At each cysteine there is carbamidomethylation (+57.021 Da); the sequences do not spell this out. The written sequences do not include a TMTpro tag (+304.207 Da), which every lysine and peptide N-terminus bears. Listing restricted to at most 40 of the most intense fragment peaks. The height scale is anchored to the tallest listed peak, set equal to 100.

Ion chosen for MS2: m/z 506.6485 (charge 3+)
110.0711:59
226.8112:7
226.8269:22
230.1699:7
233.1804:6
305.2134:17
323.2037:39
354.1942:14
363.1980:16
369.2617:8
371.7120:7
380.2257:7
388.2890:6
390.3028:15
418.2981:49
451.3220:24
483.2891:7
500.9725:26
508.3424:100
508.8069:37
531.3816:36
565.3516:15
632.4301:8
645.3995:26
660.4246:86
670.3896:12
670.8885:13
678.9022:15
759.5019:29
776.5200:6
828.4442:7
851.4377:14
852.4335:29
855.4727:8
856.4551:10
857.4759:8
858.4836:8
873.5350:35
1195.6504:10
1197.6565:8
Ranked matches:
1) ILEVNHGK (confidence 99%)
PTMs: only the fixed ones; Error: +0.9 ppm; Bond coverage: 7 of 7; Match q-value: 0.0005; Organism: Bdellovibrio bacteriovorus; Precursor neutral mass: 1516.924 Da; Residues whose order the peaks leave open: none
Annotated peaks:
110.07,immonium H
305.21,whole tag
323.20,y3^2+
371.71,y4-17^2+
380.23,y4^2+
390.30,a1
418.30,b1
451.32,y1
500.97,parent-17^3+
508.34,y2
531.38,b2
632.43,a3
645.40,y3
660.42,b3
873.54,b5

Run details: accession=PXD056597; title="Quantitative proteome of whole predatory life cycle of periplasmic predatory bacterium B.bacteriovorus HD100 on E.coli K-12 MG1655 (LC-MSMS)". Organism of origin: Bdellovibrio bacteriovorus HD100. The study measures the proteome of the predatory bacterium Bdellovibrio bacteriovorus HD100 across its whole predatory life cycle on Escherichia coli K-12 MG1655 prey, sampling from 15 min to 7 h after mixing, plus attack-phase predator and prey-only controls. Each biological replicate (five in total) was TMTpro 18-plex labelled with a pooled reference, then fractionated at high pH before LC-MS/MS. Sample conditions: strain: HD100 and K-12 MG1655; material: cell pellet; genotype: wild type; medium: Ca/HEPES buffer. Digestion: trypsin. The spectra were recorded on Orbitrap Fusion Lumos.